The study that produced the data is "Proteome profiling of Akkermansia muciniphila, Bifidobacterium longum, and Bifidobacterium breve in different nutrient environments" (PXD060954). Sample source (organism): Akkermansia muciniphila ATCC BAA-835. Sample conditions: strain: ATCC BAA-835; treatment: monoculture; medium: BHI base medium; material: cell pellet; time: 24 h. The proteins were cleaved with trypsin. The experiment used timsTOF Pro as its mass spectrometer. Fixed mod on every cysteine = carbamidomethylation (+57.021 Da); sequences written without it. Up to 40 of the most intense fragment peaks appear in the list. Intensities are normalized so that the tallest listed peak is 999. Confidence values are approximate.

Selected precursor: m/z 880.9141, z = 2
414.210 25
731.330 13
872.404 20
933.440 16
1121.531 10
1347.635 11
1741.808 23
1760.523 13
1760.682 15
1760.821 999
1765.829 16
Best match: GNKNPESTPSWMDVAK
Confidence: 0.90
Not ruled out: n/a
Calculated monoisotopic mass: 1759.8199 Da; Precursor mass error: -3.6 ppm; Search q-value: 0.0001; Protein's organism: Akkermansia muciniphila; Residues whose order the peaks leave open: G1-K3, P5-E6, S7-T8, P9-K16
Peaks accounted for: b4 414.210; y13²⁺ 731.330; p-NH3²⁺ 872.404; y8 933.440; y10 1121.531; y12 1347.635; p 1760.821